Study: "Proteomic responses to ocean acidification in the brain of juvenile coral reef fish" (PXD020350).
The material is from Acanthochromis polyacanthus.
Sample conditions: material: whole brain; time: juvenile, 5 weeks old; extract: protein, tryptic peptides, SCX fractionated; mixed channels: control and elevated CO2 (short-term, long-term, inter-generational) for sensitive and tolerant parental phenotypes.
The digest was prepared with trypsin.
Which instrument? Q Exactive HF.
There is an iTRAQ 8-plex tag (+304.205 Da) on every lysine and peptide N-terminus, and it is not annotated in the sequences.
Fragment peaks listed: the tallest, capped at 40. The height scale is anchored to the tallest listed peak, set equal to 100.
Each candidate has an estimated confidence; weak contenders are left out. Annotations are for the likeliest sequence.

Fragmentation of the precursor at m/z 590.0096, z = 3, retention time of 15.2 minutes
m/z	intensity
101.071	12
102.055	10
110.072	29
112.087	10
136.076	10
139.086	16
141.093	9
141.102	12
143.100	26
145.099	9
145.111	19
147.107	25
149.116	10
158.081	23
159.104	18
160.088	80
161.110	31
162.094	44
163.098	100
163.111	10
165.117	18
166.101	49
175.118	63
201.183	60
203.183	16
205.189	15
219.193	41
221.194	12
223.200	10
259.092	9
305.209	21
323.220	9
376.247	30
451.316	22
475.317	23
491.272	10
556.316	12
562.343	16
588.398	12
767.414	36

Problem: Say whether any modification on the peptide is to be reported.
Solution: None to report.

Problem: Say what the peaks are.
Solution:
m/z 175.118: y(1) +R
m/z 556.316: y(5)
m/z 767.414: y(7) +PN
m/z 376.247: b(1) +A
m/z 475.317: b(2) +V
m/z 588.398: b(3) +L
m/z 101.071: Q immonium
m/z 102.055: E immonium
m/z 112.087: R-NH3 immonium
m/z 305.209: cleaved tag

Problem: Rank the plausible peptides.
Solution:
#1 AVLEQRPNPNAVR, secure

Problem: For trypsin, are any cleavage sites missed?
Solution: No site was missed.